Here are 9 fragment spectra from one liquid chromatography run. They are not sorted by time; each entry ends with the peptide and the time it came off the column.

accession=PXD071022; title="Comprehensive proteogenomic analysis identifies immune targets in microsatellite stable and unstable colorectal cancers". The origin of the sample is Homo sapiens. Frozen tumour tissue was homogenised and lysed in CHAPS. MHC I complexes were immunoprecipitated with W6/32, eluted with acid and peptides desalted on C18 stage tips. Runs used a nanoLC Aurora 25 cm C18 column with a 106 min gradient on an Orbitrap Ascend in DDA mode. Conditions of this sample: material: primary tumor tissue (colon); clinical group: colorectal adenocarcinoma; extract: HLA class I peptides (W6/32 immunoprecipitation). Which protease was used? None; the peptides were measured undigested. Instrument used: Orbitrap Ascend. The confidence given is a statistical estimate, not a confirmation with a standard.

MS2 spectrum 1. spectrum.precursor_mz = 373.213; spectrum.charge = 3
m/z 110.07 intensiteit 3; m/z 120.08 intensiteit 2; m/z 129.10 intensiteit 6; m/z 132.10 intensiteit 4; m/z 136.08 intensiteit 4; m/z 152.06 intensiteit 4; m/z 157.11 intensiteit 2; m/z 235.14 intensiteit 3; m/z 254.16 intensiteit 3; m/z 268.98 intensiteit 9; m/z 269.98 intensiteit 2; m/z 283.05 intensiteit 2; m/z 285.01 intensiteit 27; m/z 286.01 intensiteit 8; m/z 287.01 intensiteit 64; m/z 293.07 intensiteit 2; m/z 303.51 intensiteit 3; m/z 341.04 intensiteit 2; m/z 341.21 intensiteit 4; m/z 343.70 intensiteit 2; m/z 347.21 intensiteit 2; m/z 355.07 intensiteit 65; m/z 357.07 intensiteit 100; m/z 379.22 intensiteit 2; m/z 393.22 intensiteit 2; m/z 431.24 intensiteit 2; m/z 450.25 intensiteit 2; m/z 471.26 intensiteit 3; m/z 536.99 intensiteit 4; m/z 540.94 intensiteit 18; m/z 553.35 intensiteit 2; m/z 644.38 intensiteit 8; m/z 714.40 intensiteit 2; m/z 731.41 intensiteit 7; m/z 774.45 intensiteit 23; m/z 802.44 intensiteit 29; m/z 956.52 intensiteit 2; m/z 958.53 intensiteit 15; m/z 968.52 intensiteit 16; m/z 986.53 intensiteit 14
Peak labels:
132.10: y1 +L
254.16: b2 +RP
644.38: b5 +RPH
731.41: b6 +S
802.44: b7 +A
450.25: b8++ +P
986.53: b9 +S
393.22: b7-NH3++
968.52: b9-H2O
774.45: a7
958.53: a9
110.07: Imm-H
Top hit: RPRPHSAPSL 99%
Elution time: 22.3 minutes

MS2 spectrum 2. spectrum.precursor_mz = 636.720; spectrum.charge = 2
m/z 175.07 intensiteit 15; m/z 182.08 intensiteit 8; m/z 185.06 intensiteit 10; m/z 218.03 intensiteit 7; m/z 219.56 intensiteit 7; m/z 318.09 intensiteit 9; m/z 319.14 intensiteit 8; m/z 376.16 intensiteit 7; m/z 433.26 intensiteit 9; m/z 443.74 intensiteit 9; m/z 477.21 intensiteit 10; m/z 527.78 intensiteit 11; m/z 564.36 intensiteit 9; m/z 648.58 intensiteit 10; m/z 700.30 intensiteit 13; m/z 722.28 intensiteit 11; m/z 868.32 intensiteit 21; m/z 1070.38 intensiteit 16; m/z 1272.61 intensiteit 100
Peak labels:
182.08: y1 +Y
319.14: y2 +H
376.16: y3 +G
477.21: y4 +T
868.32: y7 +M(ox)ED
1070.38: y9 +DS
318.09: b3 +DSD
185.06: b2-H2O
175.07: a2
Top hit: DSDSM(ox)EDTGHY 99%
Elution time: 21.2 minutes

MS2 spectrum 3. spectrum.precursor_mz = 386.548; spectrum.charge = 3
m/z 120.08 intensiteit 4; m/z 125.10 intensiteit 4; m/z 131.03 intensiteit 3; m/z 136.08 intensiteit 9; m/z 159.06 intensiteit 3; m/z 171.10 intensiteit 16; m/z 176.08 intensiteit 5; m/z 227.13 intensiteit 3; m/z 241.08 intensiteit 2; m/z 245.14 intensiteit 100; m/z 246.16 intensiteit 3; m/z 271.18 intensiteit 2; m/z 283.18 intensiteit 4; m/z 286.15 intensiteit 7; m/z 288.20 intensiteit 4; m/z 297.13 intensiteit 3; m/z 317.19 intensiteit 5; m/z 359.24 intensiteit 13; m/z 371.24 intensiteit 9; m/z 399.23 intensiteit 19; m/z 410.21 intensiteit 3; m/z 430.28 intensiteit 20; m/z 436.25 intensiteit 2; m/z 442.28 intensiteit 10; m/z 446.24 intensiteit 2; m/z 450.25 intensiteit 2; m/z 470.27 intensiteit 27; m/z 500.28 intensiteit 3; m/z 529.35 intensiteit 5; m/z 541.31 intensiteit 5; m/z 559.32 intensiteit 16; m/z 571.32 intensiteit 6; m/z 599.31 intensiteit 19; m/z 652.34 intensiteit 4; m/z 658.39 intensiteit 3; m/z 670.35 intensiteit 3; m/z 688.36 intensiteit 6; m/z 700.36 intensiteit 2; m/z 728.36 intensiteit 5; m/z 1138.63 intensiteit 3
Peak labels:
288.20: y2 +RL
359.24: y3 +A
430.28: y4 +A
559.32: y5 +E
688.36: y6 +E
286.15: b2 +RE
399.23: b3 +L
470.27: b4 +A
599.31: b5 +E
728.36: b6 +E
271.18: y2-NH3
541.31: y5-H2O
670.35: y6-H2O
227.13: b4-NH3++
371.24: a3
442.28: a4
571.32: a5
700.36: a6
Top hit: RELAEEAARL 99%
Elution time: 49.4 minutes

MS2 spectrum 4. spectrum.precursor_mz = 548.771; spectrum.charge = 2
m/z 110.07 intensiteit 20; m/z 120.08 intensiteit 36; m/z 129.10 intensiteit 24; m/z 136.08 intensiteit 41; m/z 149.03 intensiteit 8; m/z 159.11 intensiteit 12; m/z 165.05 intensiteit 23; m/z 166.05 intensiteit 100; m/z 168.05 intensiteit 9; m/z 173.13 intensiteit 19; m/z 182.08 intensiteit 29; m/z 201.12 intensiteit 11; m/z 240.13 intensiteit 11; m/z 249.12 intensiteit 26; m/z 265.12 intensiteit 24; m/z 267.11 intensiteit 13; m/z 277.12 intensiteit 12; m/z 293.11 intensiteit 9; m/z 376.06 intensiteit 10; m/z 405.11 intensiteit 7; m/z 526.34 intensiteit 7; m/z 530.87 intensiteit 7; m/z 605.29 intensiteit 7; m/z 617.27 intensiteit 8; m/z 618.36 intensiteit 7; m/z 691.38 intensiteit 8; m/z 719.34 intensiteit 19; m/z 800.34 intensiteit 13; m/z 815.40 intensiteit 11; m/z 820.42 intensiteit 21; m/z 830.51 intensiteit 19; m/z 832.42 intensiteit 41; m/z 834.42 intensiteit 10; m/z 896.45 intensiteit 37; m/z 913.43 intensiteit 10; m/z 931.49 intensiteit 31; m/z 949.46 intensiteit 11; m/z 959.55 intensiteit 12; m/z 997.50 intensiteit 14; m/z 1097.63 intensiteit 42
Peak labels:
166.05: y1 +M(ox)
265.12: y2 +V
691.38: y6
820.42: y7 +E
949.46: y8 +E
277.12: b2 +FE
605.29: b5 +EKA
719.34: b6 +N
832.42: b7 +I
931.49: b8 +V
201.12: y2-CH4SO
815.40: b7-NH3
249.12: a2
120.08: Imm-F
Top hit: FEEKANIVM(ox) 99%
Elution time: 41.8 minutes

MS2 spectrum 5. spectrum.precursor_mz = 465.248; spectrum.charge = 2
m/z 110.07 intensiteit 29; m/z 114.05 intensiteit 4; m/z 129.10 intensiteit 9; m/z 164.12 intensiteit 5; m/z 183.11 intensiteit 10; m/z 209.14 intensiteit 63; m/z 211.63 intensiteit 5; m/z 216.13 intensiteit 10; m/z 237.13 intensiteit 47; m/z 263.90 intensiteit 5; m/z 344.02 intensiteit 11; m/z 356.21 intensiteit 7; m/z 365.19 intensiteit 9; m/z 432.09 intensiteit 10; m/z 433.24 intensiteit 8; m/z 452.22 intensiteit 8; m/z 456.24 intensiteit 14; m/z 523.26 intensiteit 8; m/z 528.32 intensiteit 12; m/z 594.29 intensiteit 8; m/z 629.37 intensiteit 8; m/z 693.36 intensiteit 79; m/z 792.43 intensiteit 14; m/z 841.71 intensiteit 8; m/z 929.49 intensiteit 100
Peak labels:
365.19: y3 +KAM(ox)
452.22: y4 +S
523.26: y5 +A
594.29: y6 +A
693.36: y7 +V
792.43: y8 +V
237.13: b2 +HV
629.37: y7-CH4SO
209.14: a2
456.24: precursor-H2O++
929.49: precursor
216.13: int SK
110.07: Imm-H
Top hit: HVVAASKAM(ox) 99%
Elution time: 9.5 minutes

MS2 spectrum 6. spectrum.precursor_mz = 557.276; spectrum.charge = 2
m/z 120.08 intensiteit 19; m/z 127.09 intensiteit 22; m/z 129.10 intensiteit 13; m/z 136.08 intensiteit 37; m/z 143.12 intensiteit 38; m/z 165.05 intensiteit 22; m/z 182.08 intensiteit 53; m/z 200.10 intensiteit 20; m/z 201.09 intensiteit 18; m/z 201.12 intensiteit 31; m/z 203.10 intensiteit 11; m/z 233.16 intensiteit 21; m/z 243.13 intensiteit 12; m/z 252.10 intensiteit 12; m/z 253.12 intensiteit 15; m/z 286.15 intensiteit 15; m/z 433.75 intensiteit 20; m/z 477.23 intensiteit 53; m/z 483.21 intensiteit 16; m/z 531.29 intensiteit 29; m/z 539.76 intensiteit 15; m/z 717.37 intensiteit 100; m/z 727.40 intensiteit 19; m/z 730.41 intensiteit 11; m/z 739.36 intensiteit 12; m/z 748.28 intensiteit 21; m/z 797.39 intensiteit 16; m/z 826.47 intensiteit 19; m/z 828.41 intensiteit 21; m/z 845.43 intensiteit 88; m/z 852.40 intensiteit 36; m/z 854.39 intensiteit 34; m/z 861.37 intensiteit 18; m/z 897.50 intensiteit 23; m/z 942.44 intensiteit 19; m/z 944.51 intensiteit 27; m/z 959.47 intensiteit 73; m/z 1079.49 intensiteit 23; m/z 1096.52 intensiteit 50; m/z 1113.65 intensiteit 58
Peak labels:
531.29: y4
717.37: y5 +W
845.43: y6 +Q
959.47: y7 +N
739.36: b6
854.39: b7 +D
243.13: y2-NH3
828.41: y6-NH3
942.44: y7-NH3
252.10: b3-NH3
483.21: b8-NH3++
127.09: a2
Top hit: GPNQWRDQL 99%
Elution time: 60.0 minutes

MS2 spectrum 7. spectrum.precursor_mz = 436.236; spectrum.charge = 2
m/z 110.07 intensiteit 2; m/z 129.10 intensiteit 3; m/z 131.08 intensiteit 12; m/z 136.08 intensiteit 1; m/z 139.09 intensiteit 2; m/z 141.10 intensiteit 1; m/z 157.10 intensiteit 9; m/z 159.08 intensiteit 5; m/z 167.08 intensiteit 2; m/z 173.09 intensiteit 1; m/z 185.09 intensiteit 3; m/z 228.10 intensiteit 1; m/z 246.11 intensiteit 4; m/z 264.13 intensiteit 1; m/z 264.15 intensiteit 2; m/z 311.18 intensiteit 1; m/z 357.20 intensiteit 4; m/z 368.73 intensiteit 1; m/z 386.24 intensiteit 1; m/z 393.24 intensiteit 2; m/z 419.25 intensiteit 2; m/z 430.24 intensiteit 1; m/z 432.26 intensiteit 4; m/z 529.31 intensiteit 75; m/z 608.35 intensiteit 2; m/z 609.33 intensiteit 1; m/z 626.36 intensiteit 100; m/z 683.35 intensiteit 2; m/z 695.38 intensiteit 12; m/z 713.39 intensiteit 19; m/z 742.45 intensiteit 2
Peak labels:
432.26: y4
529.31: y5 +P
626.36: y6 +P
713.39: y7 +S
357.20: y7++
159.08: b2 +SA
246.11: b3 +S
683.35: b7
608.35: y6-H2O
609.33: y6-NH3
695.38: y7-H2O
228.10: b3-H2O
131.08: a2
157.10: int SP-CO
167.08: int SP-H2O
185.09: int SP
Top hit: SASPPSRAV 99%
Elution time: 19.3 minutes

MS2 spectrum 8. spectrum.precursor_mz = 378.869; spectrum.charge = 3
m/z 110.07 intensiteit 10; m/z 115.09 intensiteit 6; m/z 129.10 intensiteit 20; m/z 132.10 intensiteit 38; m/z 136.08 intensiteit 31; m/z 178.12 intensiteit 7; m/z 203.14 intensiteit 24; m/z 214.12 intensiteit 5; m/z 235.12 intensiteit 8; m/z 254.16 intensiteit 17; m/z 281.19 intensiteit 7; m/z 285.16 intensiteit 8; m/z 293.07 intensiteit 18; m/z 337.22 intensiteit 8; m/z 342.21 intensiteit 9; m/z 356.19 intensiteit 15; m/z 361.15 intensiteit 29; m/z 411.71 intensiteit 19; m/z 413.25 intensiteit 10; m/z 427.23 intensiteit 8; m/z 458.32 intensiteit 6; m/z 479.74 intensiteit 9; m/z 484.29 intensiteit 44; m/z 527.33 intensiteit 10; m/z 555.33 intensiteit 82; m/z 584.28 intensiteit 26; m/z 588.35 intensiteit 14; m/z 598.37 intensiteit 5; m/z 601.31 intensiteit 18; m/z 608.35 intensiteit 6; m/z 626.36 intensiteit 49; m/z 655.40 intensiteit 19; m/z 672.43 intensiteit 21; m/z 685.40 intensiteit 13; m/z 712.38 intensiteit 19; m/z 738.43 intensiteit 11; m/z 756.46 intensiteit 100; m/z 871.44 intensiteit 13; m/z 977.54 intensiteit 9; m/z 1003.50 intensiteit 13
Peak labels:
132.10: y1 +L
254.16: b2 +RP
584.28: b5 +TND
712.38: b6 +K
1003.50: b8 +QY
411.71: b7-H2O++
136.08: Imm-Y
Top hit: RPTNDKQYL 99%
Probably co-isolated: KAAAAAAAL [z=2] - y2 203.14, b4 342.21, b5 413.25, b6 484.29, b7 555.33, b8 626.36
Elution time: 28.4 minutes

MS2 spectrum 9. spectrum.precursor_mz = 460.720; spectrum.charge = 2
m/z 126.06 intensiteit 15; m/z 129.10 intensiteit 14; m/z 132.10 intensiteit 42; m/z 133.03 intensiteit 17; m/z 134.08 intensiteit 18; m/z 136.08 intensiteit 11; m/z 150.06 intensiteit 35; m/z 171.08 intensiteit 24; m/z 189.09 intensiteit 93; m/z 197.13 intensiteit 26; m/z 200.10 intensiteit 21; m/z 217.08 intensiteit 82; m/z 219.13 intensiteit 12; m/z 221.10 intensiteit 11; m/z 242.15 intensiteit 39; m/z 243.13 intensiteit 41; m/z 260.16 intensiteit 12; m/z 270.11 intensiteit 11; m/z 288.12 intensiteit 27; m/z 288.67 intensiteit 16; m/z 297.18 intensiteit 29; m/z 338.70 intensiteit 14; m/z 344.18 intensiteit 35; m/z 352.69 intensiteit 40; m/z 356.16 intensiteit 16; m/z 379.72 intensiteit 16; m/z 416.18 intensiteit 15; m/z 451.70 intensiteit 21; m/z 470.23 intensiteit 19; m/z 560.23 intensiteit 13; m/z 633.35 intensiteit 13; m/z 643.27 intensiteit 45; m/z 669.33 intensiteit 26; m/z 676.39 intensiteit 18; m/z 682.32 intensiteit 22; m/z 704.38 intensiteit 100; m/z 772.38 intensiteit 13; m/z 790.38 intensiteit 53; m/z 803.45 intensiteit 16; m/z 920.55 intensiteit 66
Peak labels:
132.10: y1 +L
260.16: y2 +Q
217.08: b2 +SE
288.12: b3 +A
416.18: b4 +Q
560.23: b6 +SG
242.15: y2-H2O
243.13: y2-NH3
344.18: y3-NH3
270.11: b3-H2O
643.27: b7-H2O
189.09: a2
Top hit: SEAQSGTQL 99%
Elution time: 27.2 minutes